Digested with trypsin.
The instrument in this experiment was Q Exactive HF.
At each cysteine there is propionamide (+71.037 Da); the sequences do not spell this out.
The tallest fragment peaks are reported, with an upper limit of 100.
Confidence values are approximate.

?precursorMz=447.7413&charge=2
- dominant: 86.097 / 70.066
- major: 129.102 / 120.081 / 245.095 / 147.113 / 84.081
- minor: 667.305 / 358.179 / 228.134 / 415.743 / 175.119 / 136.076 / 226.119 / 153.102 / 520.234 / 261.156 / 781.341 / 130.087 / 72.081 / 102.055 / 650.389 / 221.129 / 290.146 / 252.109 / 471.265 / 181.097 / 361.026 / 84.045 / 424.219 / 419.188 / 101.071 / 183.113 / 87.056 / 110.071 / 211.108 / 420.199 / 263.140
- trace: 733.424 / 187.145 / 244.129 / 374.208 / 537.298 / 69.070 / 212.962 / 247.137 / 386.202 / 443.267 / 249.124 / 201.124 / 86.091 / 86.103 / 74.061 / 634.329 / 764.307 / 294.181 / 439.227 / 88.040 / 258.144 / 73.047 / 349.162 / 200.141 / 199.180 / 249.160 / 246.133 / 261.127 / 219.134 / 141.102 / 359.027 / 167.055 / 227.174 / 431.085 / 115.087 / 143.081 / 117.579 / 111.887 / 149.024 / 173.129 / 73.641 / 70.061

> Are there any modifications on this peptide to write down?
Yes. What should be reported: oxidation on M2.

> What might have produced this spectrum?
PM[Oxidation]LLYNK
How sure: high, 95%

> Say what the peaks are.
m/z 70.066: immonium P
m/z 84.081: immonium K-NH3
m/z 86.097: immonium L/I
m/z 87.056: immonium N
m/z 129.102: y1-H2O
m/z 130.087: y1-NH3
m/z 136.076: immonium Y
m/z 147.113: y1
m/z 181.097: b2-CH4SO
m/z 199.180: int. LL-CO
m/z 227.174: int. LL
m/z 244.129: y2-NH3
m/z 245.095: b2
m/z 261.127: int. M[Oxidation]L
m/z 261.156: y2
m/z 294.181: b3-CH4SO
m/z 358.179: b3
m/z 374.208: int. M[Oxidation]LL
m/z 415.743: prec-CH4SO++
m/z 424.219: y3
m/z 439.227: prec-NH3++
m/z 443.267: a4
m/z 471.265: b4
m/z 537.298: y4
m/z 634.329: b5
m/z 650.389: y5
m/z 733.424: y6-CH4SO

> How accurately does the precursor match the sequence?
The error is 0.0 ppm relative to the theoretical m/z of 447.7413.

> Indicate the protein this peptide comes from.
Neprilysin (MME, E1BPL8), residues 296 to 302.

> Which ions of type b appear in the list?
b2, b3, b4 and b5.

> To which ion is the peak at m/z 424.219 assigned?
m/z: 424.219 | Ion: y3 | Description: the last 3 residues (YNK), charge 1+